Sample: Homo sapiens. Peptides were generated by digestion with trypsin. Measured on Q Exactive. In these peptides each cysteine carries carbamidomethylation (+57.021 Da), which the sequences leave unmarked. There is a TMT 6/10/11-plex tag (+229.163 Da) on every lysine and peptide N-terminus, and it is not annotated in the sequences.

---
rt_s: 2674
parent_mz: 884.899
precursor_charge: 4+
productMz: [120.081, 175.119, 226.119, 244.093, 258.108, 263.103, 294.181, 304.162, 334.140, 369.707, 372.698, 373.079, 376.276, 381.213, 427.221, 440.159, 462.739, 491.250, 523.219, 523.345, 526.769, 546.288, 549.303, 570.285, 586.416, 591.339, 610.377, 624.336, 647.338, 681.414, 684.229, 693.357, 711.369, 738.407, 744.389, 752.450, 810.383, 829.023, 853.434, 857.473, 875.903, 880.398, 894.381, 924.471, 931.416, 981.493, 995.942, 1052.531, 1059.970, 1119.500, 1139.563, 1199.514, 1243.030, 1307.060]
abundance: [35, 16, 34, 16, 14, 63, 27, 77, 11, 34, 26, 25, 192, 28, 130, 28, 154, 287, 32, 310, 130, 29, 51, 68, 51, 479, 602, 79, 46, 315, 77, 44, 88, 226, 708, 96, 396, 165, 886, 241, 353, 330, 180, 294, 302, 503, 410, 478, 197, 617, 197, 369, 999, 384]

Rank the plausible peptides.
TPYFDAGASCTEQEMPRY[+79.9663]HELPTLEER
Confidence in the match: very high
Close rivals: none found

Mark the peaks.
120.081  Imm-F
175.119  y1
244.093  int(DAG)
258.108  int(EQ)
263.103  int(FD)
304.162  y2
334.140  int(FDA)
372.698  y6 2+
523.219  int(PYFD)
546.288  y4
591.339  b3
647.338  y5
738.407  b4
744.389  y6
810.383  y12 2+
829.023  y19 3+
853.434  b5
857.473  y7
875.903  y13 2+
880.398  prec-H2O 4+
924.471  b6
931.416  y14-H2O 2+
981.493  b7
995.942  y15-NH3 2+
1052.531  b8
1059.970  y16-H2O 2+
1119.500  y17 2+
1139.563  b9
1199.514  y18 2+
1243.030  y19 2+
1307.060  y21 2+

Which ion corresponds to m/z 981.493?
mz=981.493; ion=b7; description=the first 7 residues (TPYFDAG), charge 1+